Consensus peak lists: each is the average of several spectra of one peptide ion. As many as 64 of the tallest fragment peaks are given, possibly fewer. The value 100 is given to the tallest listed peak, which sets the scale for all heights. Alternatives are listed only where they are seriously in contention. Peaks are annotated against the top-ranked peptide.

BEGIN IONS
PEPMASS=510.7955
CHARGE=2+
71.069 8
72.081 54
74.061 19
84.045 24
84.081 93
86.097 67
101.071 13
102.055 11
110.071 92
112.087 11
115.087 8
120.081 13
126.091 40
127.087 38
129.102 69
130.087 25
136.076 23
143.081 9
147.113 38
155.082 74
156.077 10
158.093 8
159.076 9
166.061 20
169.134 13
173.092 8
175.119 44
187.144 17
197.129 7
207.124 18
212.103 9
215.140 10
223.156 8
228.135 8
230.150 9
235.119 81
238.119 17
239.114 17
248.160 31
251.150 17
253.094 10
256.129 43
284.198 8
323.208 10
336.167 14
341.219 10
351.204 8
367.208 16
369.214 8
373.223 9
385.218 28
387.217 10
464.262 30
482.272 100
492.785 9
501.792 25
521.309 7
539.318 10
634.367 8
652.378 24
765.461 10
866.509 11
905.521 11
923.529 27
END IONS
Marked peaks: 147.113 -> y1, 248.160 -> y2, 385.218 -> y3, 482.272 -> y4, 652.378 -> y5, 765.461 -> y6, 866.509 -> y7, 923.529 -> y8, 155.082 -> b2, 256.129 -> b3, 369.214 -> b4, 539.318 -> b5, 387.217 -> b7²⁺, 129.102 -> y1-H2O, 130.087 -> y1-NH3, 230.150 -> y2-H2O, 367.208 -> y3-H2O, 464.262 -> y4-H2O, 634.367 -> y5-H2O, 905.521 -> y8-H2O, 238.119 -> b3-H2O, 351.204 -> b4-H2O, 521.309 -> b5-H2O, 127.087 -> a2, 228.135 -> a3, 341.219 -> a4, 501.792 -> parent-H2O²⁺, 159.076 -> int. GT, 187.144 -> int. TI-CO, 197.129 -> int. TI-H2O, 207.124 -> int. PH-CO, 215.140 -> int. TI, 235.119 -> int. PH, 239.114 -> int. HT, 284.198 -> int. IK(ac), 336.167 -> int. PHT, 74.061 -> imm(T), 84.081 -> imm(K-NH3), 86.097 -> imm(L/I), 110.071 -> imm(H), 126.091 -> imm(K(ac)-NH3)
Rank 1: PGTIK(ac)PHTK (confidence 99%)
Modifications: acetylation on K5; Theoretical neutral mass: 1019.5764 Da; Matched intensity: 77%; Bond coverage: 8 of 8; Residues whose order the peaks leave open: none

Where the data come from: Sample species: Escherichia coli. The data were collected using HCD fragmentation.